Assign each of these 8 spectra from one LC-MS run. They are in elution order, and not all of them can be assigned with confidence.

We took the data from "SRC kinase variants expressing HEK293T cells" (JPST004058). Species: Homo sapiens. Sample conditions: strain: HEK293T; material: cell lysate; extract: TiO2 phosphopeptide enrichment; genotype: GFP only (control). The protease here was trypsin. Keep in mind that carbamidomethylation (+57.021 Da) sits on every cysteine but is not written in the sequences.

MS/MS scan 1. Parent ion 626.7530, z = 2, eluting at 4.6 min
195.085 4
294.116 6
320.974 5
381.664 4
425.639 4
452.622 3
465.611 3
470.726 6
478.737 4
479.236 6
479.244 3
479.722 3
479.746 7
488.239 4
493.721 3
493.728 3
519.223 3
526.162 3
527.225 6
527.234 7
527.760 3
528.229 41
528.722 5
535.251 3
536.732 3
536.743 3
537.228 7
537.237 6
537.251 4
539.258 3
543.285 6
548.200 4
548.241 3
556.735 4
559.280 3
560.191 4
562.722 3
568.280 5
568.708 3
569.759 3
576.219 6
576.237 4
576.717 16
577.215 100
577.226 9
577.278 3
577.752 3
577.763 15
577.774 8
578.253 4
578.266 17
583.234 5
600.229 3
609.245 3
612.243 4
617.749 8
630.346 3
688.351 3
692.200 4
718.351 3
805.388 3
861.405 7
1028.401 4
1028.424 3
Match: SHS(ph)GSSSPSPSR
Estimated confidence: fair
Peaks accounted for:
195.085 4 n/a
294.116 6 b3-H3PO4
320.974 5 n/a
381.664 4 n/a
425.639 4 n/a
452.622 3 n/a
465.611 3 n/a
470.726 6 n/a
478.737 4 n/a
479.236 6 n/a
479.244 3 n/a
479.722 3 n/a
479.746 7 n/a
488.239 4 n/a
493.721 3 n/a
493.728 3 n/a
519.223 3 n/a
526.162 3 n/a
527.225 6 n/a
527.234 7 n/a
527.760 3 n/a
528.229 41 n/a
528.722 5 n/a
535.251 3 n/a
536.732 3 n/a
536.743 3 n/a
537.228 7 n/a
537.237 6 n/a
537.251 4 n/a
539.258 3 n/a
543.285 6 y5
548.200 4 n/a
548.241 3 n/a
556.735 4 n/a
559.280 3 n/a
560.191 4 n/a
562.722 3 n/a
568.280 5 n/a
568.708 3 n/a
569.759 3 n/a
576.219 6 n/a
576.237 4 n/a
576.717 16 n/a
577.215 100 n/a
577.226 9 n/a
577.278 3 n/a
577.752 3 n/a
577.763 15 precursor-H3PO4++
577.774 8 n/a
578.253 4 n/a
578.266 17 precursor-H3PO4++ isotope
583.234 5 y11++
600.229 3 n/a
609.245 3 n/a
612.243 4 b7-H3PO4
617.749 8 precursor-H2O++
630.346 3 n/a
688.351 3 n/a
692.200 4 b7-H2O
718.351 3 n/a
805.388 3 n/a
861.405 7 y9
1028.401 4 y10
1028.424 3 n/a

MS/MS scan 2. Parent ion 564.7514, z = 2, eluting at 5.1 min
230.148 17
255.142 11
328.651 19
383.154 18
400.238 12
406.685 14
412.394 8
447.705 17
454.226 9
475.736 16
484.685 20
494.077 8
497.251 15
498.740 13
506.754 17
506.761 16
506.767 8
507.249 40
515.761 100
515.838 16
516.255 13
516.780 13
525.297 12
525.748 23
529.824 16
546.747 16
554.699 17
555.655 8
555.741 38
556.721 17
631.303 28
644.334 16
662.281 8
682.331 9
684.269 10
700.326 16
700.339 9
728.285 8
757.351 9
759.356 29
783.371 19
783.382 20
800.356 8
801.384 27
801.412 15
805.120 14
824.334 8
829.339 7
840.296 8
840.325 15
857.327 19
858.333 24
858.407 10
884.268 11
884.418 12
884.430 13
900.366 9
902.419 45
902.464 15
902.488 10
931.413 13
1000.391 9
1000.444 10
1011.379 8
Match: KTTS(ph)TEEPR
Estimated confidence: good
Peaks accounted for:
230.148 17 b2
255.142 11 y2-NH3
328.651 19 n/a
383.154 18 n/a
400.238 12 n/a
406.685 14 n/a
412.394 8 n/a
447.705 17 n/a
454.226 9 n/a
475.736 16 n/a
484.685 20 n/a
494.077 8 n/a
497.251 15 n/a
498.740 13 n/a
506.754 17 n/a
506.761 16 n/a
506.767 8 n/a
507.249 40 n/a
515.761 100 precursor-H3PO4++
515.838 16 n/a
516.255 13 n/a
516.780 13 n/a
525.297 12 n/a
525.748 23 n/a
529.824 16 n/a
546.747 16 n/a
554.699 17 n/a
555.655 8 n/a
555.741 38 precursor-H2O++
556.721 17 n/a
631.303 28 y5
644.334 16 n/a
662.281 8 n/a
682.331 9 n/a
684.269 10 n/a
700.326 16 y6-H3PO4
700.339 9 n/a
728.285 8 b6
757.351 9 n/a
759.356 29 b7-H3PO4
783.371 19 n/a
783.382 20 n/a
800.356 8 n/a
801.384 27 n/a
801.412 15 n/a
805.120 14 n/a
824.334 8 n/a
829.339 7 n/a
840.296 8 b7-NH3
840.325 15 n/a
857.327 19 b7
858.333 24 n/a
858.407 10 n/a
884.268 11 n/a
884.418 12 n/a
884.430 13 n/a
900.366 9 n/a
902.419 45 y8-H3PO4
902.464 15 n/a
902.488 10 n/a
931.413 13 n/a
1000.391 9 y8
1000.444 10 n/a
1011.379 8 n/a

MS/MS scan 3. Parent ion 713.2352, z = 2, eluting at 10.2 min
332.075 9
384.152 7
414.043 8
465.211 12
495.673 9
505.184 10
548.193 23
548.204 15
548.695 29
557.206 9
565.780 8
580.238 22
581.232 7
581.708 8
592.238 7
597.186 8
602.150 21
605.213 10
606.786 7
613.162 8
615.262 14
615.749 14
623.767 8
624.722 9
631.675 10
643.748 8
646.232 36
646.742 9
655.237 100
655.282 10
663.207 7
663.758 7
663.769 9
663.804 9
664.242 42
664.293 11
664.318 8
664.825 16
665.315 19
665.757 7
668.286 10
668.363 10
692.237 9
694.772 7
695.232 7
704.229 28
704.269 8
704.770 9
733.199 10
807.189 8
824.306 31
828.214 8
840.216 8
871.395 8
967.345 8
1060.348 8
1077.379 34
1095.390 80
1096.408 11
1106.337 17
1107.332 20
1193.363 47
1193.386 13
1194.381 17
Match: TMSS(ph)DDEDCSAK
Estimated confidence: good
Peaks accounted for:
332.075 9 n/a
384.152 7 n/a
414.043 8 n/a
465.211 12 y4
495.673 9 n/a
505.184 10 n/a
548.193 23 y10-H3PO4++
548.204 15 n/a
548.695 29 y10-H3PO4++ isotope
557.206 9 n/a
565.780 8 n/a
580.238 22 y5
581.232 7 n/a
581.708 8 n/a
592.238 7 n/a
597.186 8 y10++
602.150 21 b5
605.213 10 n/a
606.786 7 n/a
613.162 8 n/a
615.262 14 n/a
615.749 14 n/a
623.767 8 n/a
624.722 9 n/a
631.675 10 n/a
643.748 8 n/a
646.232 36 n/a
646.742 9 n/a
655.237 100 n/a
655.282 10 n/a
663.207 7 n/a
663.758 7 n/a
663.769 9 n/a
663.804 9 n/a
664.242 42 precursor-H3PO4++
664.293 11 n/a
664.318 8 n/a
664.825 16 n/a
665.315 19 n/a
665.757 7 n/a
668.286 10 n/a
668.363 10 n/a
692.237 9 n/a
694.772 7 n/a
695.232 7 n/a
704.229 28 precursor-H2O++
704.269 8 n/a
704.770 9 n/a
733.199 10 n/a
807.189 8 n/a
824.306 31 y7
828.214 8 b7-H2O
840.216 8 n/a
871.395 8 n/a
967.345 8 n/a
1060.348 8 n/a
1077.379 34 n/a
1095.390 80 y10-H3PO4
1096.408 11 n/a
1106.337 17 y9
1107.332 20 y9 isotope
1193.363 47 y10
1193.386 13 n/a
1194.381 17 n/a

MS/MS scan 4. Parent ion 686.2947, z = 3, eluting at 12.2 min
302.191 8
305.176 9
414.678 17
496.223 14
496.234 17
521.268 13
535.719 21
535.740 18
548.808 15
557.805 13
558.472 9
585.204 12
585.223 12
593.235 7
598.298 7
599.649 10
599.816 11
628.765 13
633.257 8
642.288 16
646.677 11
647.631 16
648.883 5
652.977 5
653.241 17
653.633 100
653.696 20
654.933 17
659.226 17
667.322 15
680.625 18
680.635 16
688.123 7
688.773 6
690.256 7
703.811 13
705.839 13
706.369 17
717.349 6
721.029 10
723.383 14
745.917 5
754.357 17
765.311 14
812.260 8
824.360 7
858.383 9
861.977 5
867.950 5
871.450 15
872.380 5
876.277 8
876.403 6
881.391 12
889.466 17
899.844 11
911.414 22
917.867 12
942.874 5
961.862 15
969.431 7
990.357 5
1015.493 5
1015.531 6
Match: HASSS(ph)PESPKPAPAPGS(ph)HR
Estimated confidence: tentative
Other candidates: HAS(ph)SSPESPKPAPAPGS(ph)HR - speculative; HASS(ph)SPESPKPAPAPGS(ph)HR - speculative; HASSSPES(ph)PKPAPAPGS(ph)HR - speculative
The site of the modification is ambiguous.
Peaks accounted for, taking the likeliest candidate:
302.191 8 n/a
305.176 9 n/a
414.678 17 n/a
496.223 14 n/a
496.234 17 n/a
521.268 13 n/a
535.719 21 b10-H2O++
535.740 18 n/a
548.808 15 y11-H3PO4++
557.805 13 n/a
558.472 9 n/a
585.204 12 n/a
585.223 12 n/a
593.235 7 n/a
598.298 7 n/a
599.649 10 n/a
599.816 11 n/a
628.765 13 b12++
633.257 8 y5
642.288 16 n/a
646.677 11 n/a
647.631 16 n/a
648.883 5 n/a
652.977 5 n/a
653.241 17 n/a
653.633 100 precursor-H3PO4+++
653.696 20 n/a
654.933 17 n/a
659.226 17 n/a
667.322 15 n/a
680.625 18 precursor-NH3+++
680.635 16 n/a
688.123 7 n/a
688.773 6 n/a
690.256 7 n/a
703.811 13 b14-H2O++
705.839 13 y13++
706.369 17 n/a
717.349 6 n/a
721.029 10 n/a
723.383 14 n/a
745.917 5 n/a
754.357 17 y14++
765.311 14 b8-H3PO4
812.260 8 n/a
824.360 7 b17-H3PO4++
858.383 9 n/a
861.977 5 n/a
867.950 5 n/a
871.450 15 y9-H3PO4
872.380 5 y8
876.277 8 n/a
876.403 6 n/a
881.391 12 n/a
889.466 17 n/a
899.844 11 n/a
911.414 22 y18-H3PO4++
917.867 12 n/a
942.874 5 n/a
961.862 15 n/a
969.431 7 y9
990.357 5 n/a
1015.493 5 n/a
1015.531 6 n/a

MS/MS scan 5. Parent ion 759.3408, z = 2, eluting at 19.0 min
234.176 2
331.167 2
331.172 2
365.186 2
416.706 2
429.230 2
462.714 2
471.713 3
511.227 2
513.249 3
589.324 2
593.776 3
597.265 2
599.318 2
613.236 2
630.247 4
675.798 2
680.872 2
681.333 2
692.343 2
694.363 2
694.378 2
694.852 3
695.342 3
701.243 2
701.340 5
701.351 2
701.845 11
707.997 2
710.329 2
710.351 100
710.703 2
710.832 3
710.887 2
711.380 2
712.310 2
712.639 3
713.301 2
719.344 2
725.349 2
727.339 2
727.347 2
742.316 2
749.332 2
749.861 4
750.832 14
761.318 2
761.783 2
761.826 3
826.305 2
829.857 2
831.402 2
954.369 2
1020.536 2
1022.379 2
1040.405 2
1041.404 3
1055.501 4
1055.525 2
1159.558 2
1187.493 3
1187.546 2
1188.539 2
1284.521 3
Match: SRSPS(ph)TESQLMSK
Estimated confidence: tentative
Other candidates: SRSPSTES(ph)QLMSK - speculative; SRSPST(ph)ESQLMSK - speculative
The site of the modification is ambiguous.
Peaks accounted for, taking the likeliest candidate:
234.176 2 n/a
331.167 2 n/a
331.172 2 b3
365.186 2 y3
416.706 2 n/a
429.230 2 n/a
462.714 2 n/a
471.713 3 b9-H3PO4++
511.227 2 n/a
513.249 3 n/a
589.324 2 n/a
593.776 3 b11-H3PO4++
597.265 2 n/a
599.318 2 n/a
613.236 2 n/a
630.247 4 n/a
675.798 2 n/a
680.872 2 n/a
681.333 2 n/a
692.343 2 n/a
694.363 2 n/a
694.378 2 n/a
694.852 3 n/a
695.342 3 n/a
701.243 2 n/a
701.340 5 n/a
701.351 2 n/a
701.845 11 n/a
707.997 2 n/a
710.329 2 n/a
710.351 100 precursor-H3PO4++
710.703 2 n/a
710.832 3 n/a
710.887 2 n/a
711.380 2 n/a
712.310 2 n/a
712.639 3 n/a
713.301 2 n/a
719.344 2 n/a
725.349 2 n/a
727.339 2 b7-H3PO4
727.347 2 n/a
742.316 2 n/a
749.332 2 n/a
749.861 4 n/a
750.832 14 precursor-NH3++
761.318 2 n/a
761.783 2 n/a
761.826 3 n/a
826.305 2 n/a
829.857 2 n/a
831.402 2 n/a
954.369 2 n/a
1020.536 2 n/a
1022.379 2 b9-H2O
1040.405 2 b9
1041.404 3 n/a
1055.501 4 b10-H3PO4
1055.525 2 n/a
1159.558 2 n/a
1187.493 3 y10
1187.546 2 n/a
1188.539 2 n/a
1284.521 3 b11

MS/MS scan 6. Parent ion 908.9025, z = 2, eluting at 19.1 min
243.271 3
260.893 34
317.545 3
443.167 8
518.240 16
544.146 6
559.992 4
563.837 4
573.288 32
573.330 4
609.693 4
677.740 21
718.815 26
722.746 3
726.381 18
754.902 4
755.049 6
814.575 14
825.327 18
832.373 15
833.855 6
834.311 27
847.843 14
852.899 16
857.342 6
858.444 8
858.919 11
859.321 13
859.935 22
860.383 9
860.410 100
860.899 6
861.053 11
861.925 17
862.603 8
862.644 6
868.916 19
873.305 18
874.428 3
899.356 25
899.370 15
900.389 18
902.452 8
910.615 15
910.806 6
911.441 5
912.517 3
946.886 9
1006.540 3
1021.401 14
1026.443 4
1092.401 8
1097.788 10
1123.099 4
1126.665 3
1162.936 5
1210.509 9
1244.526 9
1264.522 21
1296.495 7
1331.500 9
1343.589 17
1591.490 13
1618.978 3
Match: SKEEVGINTETSS(ph)AER
Estimated confidence: speculative
Other candidates: SKEEVGINTETS(ph)SAER - speculative; SKEEVGINTET(ph)SSAER - speculative
The site of the modification is ambiguous.
Peaks accounted for, taking the likeliest candidate:
243.271 3 n/a
260.893 34 n/a
317.545 3 n/a
443.167 8 n/a
518.240 16 n/a
544.146 6 n/a
559.992 4 n/a
563.837 4 n/a
573.288 32 b5
573.330 4 n/a
609.693 4 n/a
677.740 21 n/a
718.815 26 n/a
722.746 3 n/a
726.381 18 b7-NH3
754.902 4 n/a
755.049 6 n/a
814.575 14 n/a
825.327 18 n/a
832.373 15 n/a
833.855 6 n/a
834.311 27 n/a
847.843 14 n/a
852.899 16 n/a
857.342 6 n/a
858.444 8 n/a
858.919 11 n/a
859.321 13 y7
859.935 22 n/a
860.383 9 n/a
860.410 100 n/a
860.899 6 n/a
861.053 11 n/a
861.925 17 n/a
862.603 8 n/a
862.644 6 n/a
868.916 19 n/a
873.305 18 n/a
874.428 3 n/a
899.356 25 n/a
899.370 15 n/a
900.389 18 precursor-NH3++
902.452 8 n/a
910.615 15 n/a
910.806 6 n/a
911.441 5 n/a
912.517 3 n/a
946.886 9 n/a
1006.540 3 n/a
1021.401 14 n/a
1026.443 4 n/a
1092.401 8 n/a
1097.788 10 n/a
1123.099 4 n/a
1126.665 3 n/a
1162.936 5 n/a
1210.509 9 n/a
1244.526 9 y11
1264.522 21 n/a
1296.495 7 n/a
1331.500 9 n/a
1343.589 17 y12
1591.490 13 n/a
1618.978 3 n/a

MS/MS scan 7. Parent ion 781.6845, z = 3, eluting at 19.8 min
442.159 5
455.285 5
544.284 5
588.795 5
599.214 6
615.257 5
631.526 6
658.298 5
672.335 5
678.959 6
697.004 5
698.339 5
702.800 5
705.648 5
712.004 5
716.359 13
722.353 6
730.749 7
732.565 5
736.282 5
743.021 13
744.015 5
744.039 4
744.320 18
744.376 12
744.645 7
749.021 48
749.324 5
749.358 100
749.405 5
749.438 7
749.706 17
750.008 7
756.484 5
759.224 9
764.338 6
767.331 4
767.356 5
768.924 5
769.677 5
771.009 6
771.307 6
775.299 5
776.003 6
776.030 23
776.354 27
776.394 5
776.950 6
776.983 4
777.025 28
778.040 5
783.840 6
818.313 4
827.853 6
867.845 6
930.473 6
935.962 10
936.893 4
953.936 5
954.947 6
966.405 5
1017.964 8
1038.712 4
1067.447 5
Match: LPQSSSSESS(ph)PPS(ph)PQPTKVSR
Estimated confidence: speculative
Other candidates: LPQSSSSESSPPSPQPT(ph)KVS(ph)R - speculative; LPQSSSSESS(ph)PPSPQPTKVS(ph)R - speculative; LPQSSSSES(ph)SPPS(ph)PQPTKVSR - speculative
The site of the modification is ambiguous.
Peaks accounted for, taking the likeliest candidate:
442.159 5 n/a
455.285 5 n/a
544.284 5 n/a
588.795 5 y10++
599.214 6 n/a
615.257 5 n/a
631.526 6 n/a
658.298 5 n/a
672.335 5 n/a
678.959 6 n/a
697.004 5 n/a
698.339 5 n/a
702.800 5 n/a
705.648 5 n/a
712.004 5 n/a
716.359 13 n/a
722.353 6 n/a
730.749 7 n/a
732.565 5 n/a
736.282 5 n/a
743.021 13 n/a
744.015 5 n/a
744.039 4 n/a
744.320 18 n/a
744.376 12 n/a
744.645 7 n/a
749.021 48 precursor-H3PO4+++
749.324 5 n/a
749.358 100 precursor-H3PO4+++ isotope
749.405 5 n/a
749.438 7 n/a
749.706 17 n/a
750.008 7 n/a
756.484 5 n/a
759.224 9 n/a
764.338 6 y13++
767.331 4 n/a
767.356 5 n/a
768.924 5 n/a
769.677 5 n/a
771.009 6 n/a
771.307 6 n/a
775.299 5 n/a
776.003 6 precursor-NH3+++
776.030 23 n/a
776.354 27 n/a
776.394 5 n/a
776.950 6 n/a
776.983 4 n/a
777.025 28 n/a
778.040 5 n/a
783.840 6 n/a
818.313 4 n/a
827.853 6 n/a
867.845 6 n/a
930.473 6 n/a
935.962 10 n/a
936.893 4 n/a
953.936 5 y18-H3PO4++
954.947 6 n/a
966.405 5 n/a
1017.964 8 y19-H3PO4++
1038.712 4 n/a
1067.447 5 n/a

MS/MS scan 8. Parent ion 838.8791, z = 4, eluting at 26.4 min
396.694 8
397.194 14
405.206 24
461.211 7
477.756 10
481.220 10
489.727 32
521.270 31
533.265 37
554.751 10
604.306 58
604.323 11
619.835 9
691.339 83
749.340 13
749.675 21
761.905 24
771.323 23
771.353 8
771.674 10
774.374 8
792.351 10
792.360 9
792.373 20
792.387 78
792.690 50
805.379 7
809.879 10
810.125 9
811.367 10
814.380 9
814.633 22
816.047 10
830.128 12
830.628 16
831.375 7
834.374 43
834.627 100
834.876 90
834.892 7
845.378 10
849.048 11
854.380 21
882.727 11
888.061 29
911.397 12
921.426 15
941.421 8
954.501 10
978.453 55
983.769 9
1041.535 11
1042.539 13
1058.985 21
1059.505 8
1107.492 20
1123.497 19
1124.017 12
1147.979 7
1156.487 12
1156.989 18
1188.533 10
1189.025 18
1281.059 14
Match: SDSIRPALNSPVERPSS(ph)DQEEGETSAQTER
Estimated confidence: tentative
Other candidates: SDSIRPALNSPVERPS(ph)SDQEEGETSAQTER - tentative
The site of the modification is ambiguous.
Peaks accounted for, taking the likeliest candidate:
396.694 8 y7++
397.194 14 n/a
405.206 24 y3
461.211 7 y8++
477.756 10 b9++
481.220 10 y9-NH3++
489.727 32 y9++
521.270 31 b10++
533.265 37 y4
554.751 10 n/a
604.306 58 y5
604.323 11 n/a
619.835 9 n/a
691.339 83 y6
749.340 13 b20+++
749.675 21 b20+++ isotope
761.905 24 b14++
771.323 23 y20+++
771.353 8 n/a
771.674 10 n/a
774.374 8 y7-H2O
792.351 10 b21+++
792.360 9 n/a
792.373 20 n/a
792.387 78 y7
792.690 50 n/a
805.379 7 n/a
809.879 10 n/a
810.125 9 n/a
811.367 10 b22+++
814.380 9 precursor-H3PO4++++
814.633 22 precursor-H3PO4++++ isotope
816.047 10 n/a
830.128 12 n/a
830.628 16 n/a
831.375 7 n/a
834.374 43 precursor-H2O++++
834.627 100 precursor-NH3++++
834.876 90 precursor-NH3++++ isotope
834.892 7 n/a
845.378 10 n/a
849.048 11 n/a
854.380 21 b23+++
882.727 11 n/a
888.061 29 b24+++
911.397 12 n/a
921.426 15 y8
941.421 8 n/a
954.501 10 b9
978.453 55 y9
983.769 9 n/a
1041.535 11 b10
1042.539 13 b10 isotope
1058.985 21 b19++
1059.505 8 n/a
1107.492 20 y10
1123.497 19 b20++
1124.017 12 n/a
1147.979 7 y20-NH3++
1156.487 12 y20++
1156.989 18 y20++ isotope
1188.533 10 n/a
1189.025 18 n/a
1281.059 14 b23++